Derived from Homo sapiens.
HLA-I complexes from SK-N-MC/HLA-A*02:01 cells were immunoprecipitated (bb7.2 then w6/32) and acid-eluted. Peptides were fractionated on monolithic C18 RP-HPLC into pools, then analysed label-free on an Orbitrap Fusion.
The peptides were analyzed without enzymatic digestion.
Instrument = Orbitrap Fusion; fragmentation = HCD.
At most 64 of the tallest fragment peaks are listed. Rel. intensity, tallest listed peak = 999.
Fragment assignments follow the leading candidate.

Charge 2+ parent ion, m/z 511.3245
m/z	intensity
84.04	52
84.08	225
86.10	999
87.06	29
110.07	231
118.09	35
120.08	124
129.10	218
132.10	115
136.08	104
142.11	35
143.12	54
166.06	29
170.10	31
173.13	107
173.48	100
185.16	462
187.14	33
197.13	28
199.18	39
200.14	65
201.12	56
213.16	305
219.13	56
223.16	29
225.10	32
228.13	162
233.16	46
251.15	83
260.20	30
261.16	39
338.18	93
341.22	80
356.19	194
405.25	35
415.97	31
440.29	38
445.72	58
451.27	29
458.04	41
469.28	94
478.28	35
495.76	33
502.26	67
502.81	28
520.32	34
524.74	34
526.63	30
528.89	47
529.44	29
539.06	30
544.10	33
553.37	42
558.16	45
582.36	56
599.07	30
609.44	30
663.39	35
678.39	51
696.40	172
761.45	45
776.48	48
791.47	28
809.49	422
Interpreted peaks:
- y1, 132.10
- y2, 219.13
- y3, 356.19
- y4, 469.28
- y5, 582.36
- y6, 696.40
- y7, 809.49
- y7^2, 405.25
- b2, 213.16
- b4, 440.29
- b5, 553.37
- y2-H2O, 201.12
- y3-H2O, 338.18
- y4-H2O, 451.27
- y6-H2O, 678.39
- y7-H2O, 791.47
- a2, 185.16
- prec-NH3^2, 502.81
- int(IN-CO), 200.14
- int(IH-CO), 223.16
- int(HS), 225.10
- int(IN), 228.13
- int(IH), 251.15
- int(INI), 341.22
- int(NIIH), 478.28
- L/I immonium, 86.10
- N immonium, 87.06
- H immonium, 110.07
What it could be:
#1 LVINIIHSL (high, 99%)
PTMs: none | Theoretical neutral mass: 1020.6332 Da | Explained intensity: 66% | Bonds covered: 7 of 8 | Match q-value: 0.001 | Protein match: Neurofibromin (NF1, P21359) | Residues: 2125-2133 | Taxon: Homo sapiens